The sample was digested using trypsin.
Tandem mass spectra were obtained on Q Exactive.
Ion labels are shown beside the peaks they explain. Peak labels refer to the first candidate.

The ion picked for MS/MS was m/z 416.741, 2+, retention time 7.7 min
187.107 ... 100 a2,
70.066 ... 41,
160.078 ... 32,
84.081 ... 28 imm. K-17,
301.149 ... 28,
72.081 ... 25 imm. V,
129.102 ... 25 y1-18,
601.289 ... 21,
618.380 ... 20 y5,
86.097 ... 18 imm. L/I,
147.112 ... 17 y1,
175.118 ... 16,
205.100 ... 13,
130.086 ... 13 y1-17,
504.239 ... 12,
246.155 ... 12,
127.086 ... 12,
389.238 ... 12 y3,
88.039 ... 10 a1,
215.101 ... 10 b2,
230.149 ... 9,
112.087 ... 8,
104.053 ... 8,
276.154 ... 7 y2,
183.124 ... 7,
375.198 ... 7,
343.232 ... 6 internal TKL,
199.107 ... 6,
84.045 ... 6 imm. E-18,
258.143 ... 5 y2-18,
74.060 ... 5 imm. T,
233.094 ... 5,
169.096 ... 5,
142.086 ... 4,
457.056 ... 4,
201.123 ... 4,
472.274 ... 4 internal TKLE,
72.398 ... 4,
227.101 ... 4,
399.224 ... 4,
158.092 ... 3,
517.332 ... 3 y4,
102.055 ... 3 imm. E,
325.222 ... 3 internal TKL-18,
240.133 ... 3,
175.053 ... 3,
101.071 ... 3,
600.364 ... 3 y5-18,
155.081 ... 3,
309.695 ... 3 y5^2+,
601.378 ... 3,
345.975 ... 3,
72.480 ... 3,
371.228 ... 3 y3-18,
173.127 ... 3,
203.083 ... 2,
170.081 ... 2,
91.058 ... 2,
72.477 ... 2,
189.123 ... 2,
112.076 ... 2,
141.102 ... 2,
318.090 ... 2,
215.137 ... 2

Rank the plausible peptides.
DVTKLEK
Certainty: confident, 98%